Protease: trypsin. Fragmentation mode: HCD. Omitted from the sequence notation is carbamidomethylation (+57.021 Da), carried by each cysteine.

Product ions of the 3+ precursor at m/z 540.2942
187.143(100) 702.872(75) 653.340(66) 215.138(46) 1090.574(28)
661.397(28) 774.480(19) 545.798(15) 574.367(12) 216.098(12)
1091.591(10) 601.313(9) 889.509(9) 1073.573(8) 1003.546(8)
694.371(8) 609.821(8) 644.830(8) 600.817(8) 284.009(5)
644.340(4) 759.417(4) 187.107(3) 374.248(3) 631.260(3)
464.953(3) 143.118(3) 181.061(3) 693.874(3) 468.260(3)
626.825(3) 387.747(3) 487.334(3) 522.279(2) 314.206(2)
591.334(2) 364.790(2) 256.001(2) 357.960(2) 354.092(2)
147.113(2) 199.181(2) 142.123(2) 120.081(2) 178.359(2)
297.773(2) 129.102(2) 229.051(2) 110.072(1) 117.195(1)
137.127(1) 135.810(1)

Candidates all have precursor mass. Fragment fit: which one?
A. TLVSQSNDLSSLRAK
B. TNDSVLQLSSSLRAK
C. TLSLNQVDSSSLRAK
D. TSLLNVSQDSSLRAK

A, that is, TLVSQSNDLSSLRAK.

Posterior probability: 0.99
Fragment matches:
mz,ion
129.102,y1-H2O
147.113,y1
187.107,int. VS
187.143,a2
215.138,b2
216.098,int. SQ
314.206,b3
374.248,y3
387.747,y7²⁺
487.334,y4
545.798,y10²⁺
574.367,y5
600.817,y11-H2O²⁺
601.313,y11-NH3²⁺
609.821,y11²⁺
644.340,y12-H2O²⁺
644.830,y12-NH3²⁺
653.340,y12²⁺
661.397,y6
693.874,y13-H2O²⁺
702.872,y13²⁺
759.417,y14²⁺
774.480,y7
889.509,y8
1003.546,y9
1090.574,y10